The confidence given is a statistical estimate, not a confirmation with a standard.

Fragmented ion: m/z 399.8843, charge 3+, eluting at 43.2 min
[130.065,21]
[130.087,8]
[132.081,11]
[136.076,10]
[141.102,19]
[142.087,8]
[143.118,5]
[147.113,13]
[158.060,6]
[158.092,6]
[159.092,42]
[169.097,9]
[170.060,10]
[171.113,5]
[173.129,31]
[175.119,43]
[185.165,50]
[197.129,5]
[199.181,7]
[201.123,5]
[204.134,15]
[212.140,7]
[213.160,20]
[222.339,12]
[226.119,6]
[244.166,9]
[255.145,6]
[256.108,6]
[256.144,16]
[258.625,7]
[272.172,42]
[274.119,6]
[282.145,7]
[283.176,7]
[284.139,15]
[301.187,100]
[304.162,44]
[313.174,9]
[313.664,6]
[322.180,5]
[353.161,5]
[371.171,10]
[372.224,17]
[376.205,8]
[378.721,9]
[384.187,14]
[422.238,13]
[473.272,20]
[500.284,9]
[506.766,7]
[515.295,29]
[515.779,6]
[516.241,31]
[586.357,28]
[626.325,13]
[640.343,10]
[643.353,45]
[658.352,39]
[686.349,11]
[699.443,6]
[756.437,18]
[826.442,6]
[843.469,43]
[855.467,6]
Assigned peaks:
mz,ion
141.102,a2
158.092,y1-NH3
159.092,imm. W
169.097,b2
175.119,y1
255.145,y2-NH3
272.172,y2
313.174,y5-H2O++
313.664,y5-NH3++
322.180,y5++
353.161,internal-PWS-H2O
371.171,internal-PWS
376.205,y9+++
378.721,y6++
422.238,y7++
506.766,y8-NH3++
515.295,y4
626.325,y5-NH3
643.353,y5
756.437,y6
826.442,y7-NH3
843.469,y7
Likeliest peptide: APWSIQDKPR
Confidence: very high
Elemental formula: C54H84N16O15; Calculated monoisotopic mass: 1196.6302 Da; Mass error: +0.7 ppm; Intensity explained: 37%; Bond coverage: 8 of 9; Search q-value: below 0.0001; Measured neutral mass: 1196.631 Da
Further peaks fit a co-eluting peptide: VLITAPGK/2 at m/z 399.76, with y1 147.113, y2 204.134, b2 213.160, y3 301.187, y4 372.224, y5 473.272, y6 586.357, y7 699.443

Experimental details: The biological material was derived from Cajanus cajan. The sample: material: leaf. Digestion was done with trypsin. Note that the instrument was Q Exactive HF.